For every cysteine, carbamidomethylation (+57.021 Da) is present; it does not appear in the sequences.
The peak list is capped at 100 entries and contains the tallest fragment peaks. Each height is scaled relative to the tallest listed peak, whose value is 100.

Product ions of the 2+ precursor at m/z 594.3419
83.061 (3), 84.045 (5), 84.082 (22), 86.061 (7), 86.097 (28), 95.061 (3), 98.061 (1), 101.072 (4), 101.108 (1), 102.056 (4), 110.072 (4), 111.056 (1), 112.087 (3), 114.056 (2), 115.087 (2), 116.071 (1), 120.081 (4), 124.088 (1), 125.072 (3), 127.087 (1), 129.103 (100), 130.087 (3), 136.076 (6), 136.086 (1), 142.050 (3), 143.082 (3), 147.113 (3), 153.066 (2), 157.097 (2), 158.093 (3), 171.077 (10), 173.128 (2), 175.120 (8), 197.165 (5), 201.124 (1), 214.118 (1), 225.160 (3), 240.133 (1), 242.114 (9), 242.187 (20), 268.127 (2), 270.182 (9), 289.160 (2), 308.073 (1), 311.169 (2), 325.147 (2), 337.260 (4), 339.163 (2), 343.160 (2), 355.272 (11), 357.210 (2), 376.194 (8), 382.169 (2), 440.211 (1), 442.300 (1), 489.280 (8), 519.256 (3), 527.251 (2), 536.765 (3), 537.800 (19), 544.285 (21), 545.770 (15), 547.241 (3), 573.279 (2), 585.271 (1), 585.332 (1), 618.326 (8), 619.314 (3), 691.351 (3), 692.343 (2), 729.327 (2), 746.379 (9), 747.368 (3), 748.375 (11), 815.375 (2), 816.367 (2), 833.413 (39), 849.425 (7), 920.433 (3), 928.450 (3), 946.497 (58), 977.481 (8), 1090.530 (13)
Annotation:
175.120: y1
289.160: y3
376.194: y4
489.280: y5
618.326: y6
746.379: y7
833.413: y8
946.497: y9
537.800: y10(2+)
242.187: b2
355.272: b3
442.300: b4
158.093: y1-NH3
225.160: b2-NH3
337.260: b3-H2O
585.332: parent-H2O(2+)
84.045: imm E-H2O
84.082: imm K-NH3
86.097: imm L/I
101.072: imm Q
101.108: imm K
102.056: imm E
112.087: imm R-NH3
Putative peptide: LKLSQELSGGR (99%)
Mods: none
Elemental formula: C50H90N16O17
Theoretical neutral mass: 1186.6670 Da
Precursor mass error: +1.9 ppm
Explained intensity: 45%
Cleavages seen: 9 of 10
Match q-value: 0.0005
Protein match: Actin-related protein 3B (Actr3b, Q641P0)
Location: 347-357
Species: Mus musculus
Residues whose order the peaks leave open: none

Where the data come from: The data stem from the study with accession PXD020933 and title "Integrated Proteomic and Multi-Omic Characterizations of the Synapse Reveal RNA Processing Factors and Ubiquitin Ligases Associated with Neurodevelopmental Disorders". Species listed for the study: Homo sapiens and Mus musculus. The sample: material: cortex; genotype: wild type; treatment: immunoprecipitation with anti-CUL3; time: adult; extract: immunoprecipitate. Cleavage enzyme: trypsin. Instrument and fragmentation method: Q Exactive, HCD.